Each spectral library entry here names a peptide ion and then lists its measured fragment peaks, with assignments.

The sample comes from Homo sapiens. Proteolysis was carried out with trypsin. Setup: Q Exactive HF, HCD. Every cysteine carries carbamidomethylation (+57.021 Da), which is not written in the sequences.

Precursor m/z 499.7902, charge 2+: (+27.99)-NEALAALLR
70.066 [0.13]
72.082 [0.16]
74.062 [0.02]
84.045 [0.02] E-18 immonium
84.083 [0.03]
86.097 [0.47] L/I immonium
87.057 [0.02]
89.060 [0.08]
102.056 [0.05] E immonium
104.072 [0.02]
120.081 [0.08]
129.103 [0.06]
133.086 [0.10]
136.077 [0.03]
143.047 [0.02] b1
143.119 [0.03]
147.115 [0.03]
157.134 [0.02]
169.133 [0.03]
171.114 [0.02]
173.128 [0.02]
175.121 [0.08] y1
177.113 [0.03]
183.110 [0.02]
183.151 [0.02]
185.130 [0.02]
185.165 [0.03]
201.114 [1.00]
215.139 [0.02]
219.175 [0.07]
228.138 [0.03]
229.120 [0.02]
244.095 [0.03] a2
244.167 [0.03]
245.087 [0.02]
245.140 [0.24]
255.062 [0.03] b2-17
272.090 [0.13] b2
288.200 [0.02] y2
289.166 [0.26]
300.163 [0.01]
325.111 [0.02] b3-18
333.192 [0.14]
343.126 [0.09] b3
377.219 [0.08]
413.238 [0.02]
421.250 [0.04]
426.249 [0.02]
433.576 [0.02]
442.242 [0.02]
453.304 [0.02]
456.213 [0.02] b4
465.273 [0.18]
472.327 [0.06] y4
473.316 [0.02]
481.291 [0.04]
482.269 [0.02]
543.366 [0.15] y5
544.362 [0.05]
598.333 [0.02]
656.442 [0.10] y6
685.331 [0.02]
727.484 [0.05] y7
781.435 [0.02]
P(correct): 85%